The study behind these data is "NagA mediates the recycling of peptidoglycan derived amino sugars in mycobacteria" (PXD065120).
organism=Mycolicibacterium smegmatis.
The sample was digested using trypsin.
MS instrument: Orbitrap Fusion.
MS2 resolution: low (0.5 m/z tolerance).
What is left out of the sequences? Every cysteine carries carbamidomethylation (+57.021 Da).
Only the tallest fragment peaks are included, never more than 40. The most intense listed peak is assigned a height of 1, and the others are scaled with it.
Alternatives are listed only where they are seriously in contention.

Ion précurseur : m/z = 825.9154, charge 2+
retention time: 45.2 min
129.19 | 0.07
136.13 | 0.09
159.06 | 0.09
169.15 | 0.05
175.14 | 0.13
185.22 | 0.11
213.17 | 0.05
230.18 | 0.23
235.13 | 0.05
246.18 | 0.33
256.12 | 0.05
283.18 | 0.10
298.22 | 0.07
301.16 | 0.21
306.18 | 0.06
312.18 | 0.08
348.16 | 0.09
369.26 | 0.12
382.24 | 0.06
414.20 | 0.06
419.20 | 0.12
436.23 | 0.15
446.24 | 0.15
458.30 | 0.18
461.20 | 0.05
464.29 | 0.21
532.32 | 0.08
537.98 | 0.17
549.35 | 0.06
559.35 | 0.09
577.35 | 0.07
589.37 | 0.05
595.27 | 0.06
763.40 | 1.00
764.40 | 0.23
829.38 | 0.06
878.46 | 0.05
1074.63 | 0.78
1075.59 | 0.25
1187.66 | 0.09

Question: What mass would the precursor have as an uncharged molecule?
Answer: (m/z − 1.00728) × 2 = 1649.816 Da.

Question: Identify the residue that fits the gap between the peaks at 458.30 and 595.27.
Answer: Taking the difference yields 136.97, in agreement with histidine (H), residue mass 137.06.

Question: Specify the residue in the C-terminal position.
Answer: R = arginine.

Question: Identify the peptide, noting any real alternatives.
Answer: TGAAYLPVDPAHPDAR 99%

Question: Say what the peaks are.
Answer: 136.13: Imm-Y | 159.06: b2 | 175.14: y1 | 213.17: b3-17 | 230.18: b3 | 246.18: y2 | 283.18: b4-18 | 301.16: b4 | 436.23: a5 | 446.24: b5-18 | 458.30: y4 | 464.29: b5 | 537.98: y10^2 | 549.35: a6 | 559.35: b6-18 | 595.27: y5 | 763.40: y7 | 764.40: y7+i | 878.46: y8 | 1074.63: y10 | 1075.59: y10+i | 1187.66: y11

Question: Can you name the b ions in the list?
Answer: b2, b3, b4 and b5.

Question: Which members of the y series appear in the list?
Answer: y1, y2, y4, y5, y7, y8, y10 and y11.

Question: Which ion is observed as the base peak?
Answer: m/z 763.40 is labelled y7, which refers to the last 7 residues (PAHPDAR), charge 1+.